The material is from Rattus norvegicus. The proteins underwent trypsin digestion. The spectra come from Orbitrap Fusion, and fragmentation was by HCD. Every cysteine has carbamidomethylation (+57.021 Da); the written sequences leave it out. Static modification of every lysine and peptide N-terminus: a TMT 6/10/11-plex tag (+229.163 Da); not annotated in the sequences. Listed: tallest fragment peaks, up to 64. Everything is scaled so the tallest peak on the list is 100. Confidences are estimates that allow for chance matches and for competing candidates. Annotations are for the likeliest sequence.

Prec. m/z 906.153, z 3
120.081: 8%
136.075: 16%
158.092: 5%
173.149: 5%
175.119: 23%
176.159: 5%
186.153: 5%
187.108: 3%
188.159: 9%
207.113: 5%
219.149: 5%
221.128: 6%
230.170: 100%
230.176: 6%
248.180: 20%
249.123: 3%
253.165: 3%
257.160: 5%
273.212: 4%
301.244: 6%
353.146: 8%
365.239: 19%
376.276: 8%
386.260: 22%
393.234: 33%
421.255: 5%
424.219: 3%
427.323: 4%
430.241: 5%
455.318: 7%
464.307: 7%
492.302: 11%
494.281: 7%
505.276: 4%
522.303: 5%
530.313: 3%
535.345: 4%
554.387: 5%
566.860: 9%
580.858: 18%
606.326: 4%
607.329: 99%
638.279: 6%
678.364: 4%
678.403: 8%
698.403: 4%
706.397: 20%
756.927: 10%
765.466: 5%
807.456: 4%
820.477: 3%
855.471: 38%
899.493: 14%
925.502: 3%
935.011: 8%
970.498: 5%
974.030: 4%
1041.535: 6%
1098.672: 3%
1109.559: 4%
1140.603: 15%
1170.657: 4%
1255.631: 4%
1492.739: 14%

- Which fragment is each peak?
  120.08 [Imm-F], 136.08 [Imm-Y], 158.09 [y1-NH3], 175.12 [y1], 221.13 [int. TF-CO], 230.17 [tag ion], 249.12 [int. TF], 257.16 [y2-NH3], 365.24 [a1], 393.23 [b1], 421.26 [y3], 427.32 [int. PK-CO], 455.32 [int. PK], 464.31 [a2], 492.30 [b2], 505.28 [y4-NH3], 522.30 [y4], 554.39 [int. VPK], 580.86 [b6^2], 607.33 [b3], 678.40 [a4], 706.40 [b4], 855.47 [y7], 970.50 [y8], 1041.54 [y9], 1140.60 [y10], 1255.63 [y11], 1492.74 [y14-CH4SO]

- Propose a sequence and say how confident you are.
    YVDVPKPGM(ox)DVADAYVTFVR	very high

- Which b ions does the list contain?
  b1, b2, b3, b4 and b6.

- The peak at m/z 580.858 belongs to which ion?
  m/z: 580.858 | Ion: b6^2 | Description: the first 6 residues (YVDVPK), charge 2+

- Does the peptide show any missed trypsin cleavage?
  Missed sites: 0.

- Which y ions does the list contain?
  y1, y3, y4, y7, y8, y9, y10 and y11.